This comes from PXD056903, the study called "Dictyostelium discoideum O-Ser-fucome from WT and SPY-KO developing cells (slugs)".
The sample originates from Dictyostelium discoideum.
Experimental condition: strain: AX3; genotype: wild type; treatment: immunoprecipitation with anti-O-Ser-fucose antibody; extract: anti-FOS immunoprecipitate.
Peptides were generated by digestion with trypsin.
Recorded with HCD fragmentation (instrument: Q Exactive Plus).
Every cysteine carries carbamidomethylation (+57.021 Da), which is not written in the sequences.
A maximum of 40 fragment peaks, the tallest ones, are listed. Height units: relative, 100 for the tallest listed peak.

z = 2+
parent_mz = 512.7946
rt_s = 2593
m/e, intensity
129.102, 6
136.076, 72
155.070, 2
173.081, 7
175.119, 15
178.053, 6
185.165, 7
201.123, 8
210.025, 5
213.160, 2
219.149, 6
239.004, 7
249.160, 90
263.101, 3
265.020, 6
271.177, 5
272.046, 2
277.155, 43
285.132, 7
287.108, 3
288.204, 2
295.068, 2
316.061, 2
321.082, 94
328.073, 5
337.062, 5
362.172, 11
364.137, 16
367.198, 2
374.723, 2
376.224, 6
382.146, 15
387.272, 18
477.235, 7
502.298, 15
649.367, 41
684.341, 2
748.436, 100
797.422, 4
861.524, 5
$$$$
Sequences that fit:
#1 YIVFDVIR | 99%
Mods: none | Share of listed intensity explained: 67% | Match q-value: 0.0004 | From protein: Transcription initiation factor IIA subunit 1 (gtf2a1, Q54G80) | Location: 9-16 | Protein's organism: Dictyostelium discoideum | Precursor neutral mass: 1023.575 Da | Order not fixed by the main ion series: none
Fragment assignments: 175.119 is y1, 288.204 is y2, 387.272 is y3, 502.298 is y4, 649.367 is y5, 748.436 is y6, 374.723 is y6²⁺, 861.524 is y7, 277.155 is b2, 376.224 is b3, 271.177 is y2-NH3, 249.160 is a2, 185.165 is IV-CO internal, 213.160 is IV internal, 263.101 is FD internal, 362.172 is VFD internal, 136.076 is immonium Y